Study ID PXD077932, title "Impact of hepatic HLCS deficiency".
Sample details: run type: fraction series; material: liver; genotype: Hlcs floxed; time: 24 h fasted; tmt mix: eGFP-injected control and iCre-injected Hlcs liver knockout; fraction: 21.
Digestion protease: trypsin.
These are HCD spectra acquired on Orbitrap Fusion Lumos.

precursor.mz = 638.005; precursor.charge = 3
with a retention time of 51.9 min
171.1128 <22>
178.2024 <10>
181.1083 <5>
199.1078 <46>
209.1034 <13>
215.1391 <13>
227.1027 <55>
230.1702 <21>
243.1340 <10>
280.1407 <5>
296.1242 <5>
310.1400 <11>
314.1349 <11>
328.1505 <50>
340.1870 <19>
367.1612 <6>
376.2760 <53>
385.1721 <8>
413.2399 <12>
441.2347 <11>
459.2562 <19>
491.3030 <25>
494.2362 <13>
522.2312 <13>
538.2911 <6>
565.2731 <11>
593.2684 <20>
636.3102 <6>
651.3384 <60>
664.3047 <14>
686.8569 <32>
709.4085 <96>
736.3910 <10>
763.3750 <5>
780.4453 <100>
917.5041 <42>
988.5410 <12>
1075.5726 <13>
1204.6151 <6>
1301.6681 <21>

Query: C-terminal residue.
Lysine (K)

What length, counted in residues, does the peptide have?
Residues: 16.

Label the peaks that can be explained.
y5	780.4453
y4	709.4085
y10^2	651.3384
internal PE	227.1027
y1	376.2760
b3	328.1505
b2	199.1078
y6	917.5041
y11^2	686.8569
y2	491.3030
a2	171.1128
y10	1301.6681
tag ion	230.1702
internal PESAHA	593.2684
internal PEI	340.1870
y6^2	459.2562
internal AH	209.1034
internal PESAH	522.2312
internal EI-28	215.1391
y8	1075.5726
y7	988.5410
a4	413.2399
b4	441.2347
b3-18	310.1400
internal PES	314.1349
y12^2	736.3910
internal EI	243.1340
internal APES	385.1721
y8^2	538.2911
y9	1204.6151
internal AHA	280.1407
internal AH-28	181.1083
internal PES-18	296.1242

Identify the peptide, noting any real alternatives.
TPEIVAPESAHAAFDK[TMT6plex]
Chance of being right: 99%
Lower-ranked matches: none

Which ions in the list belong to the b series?
b2, b3 and b4.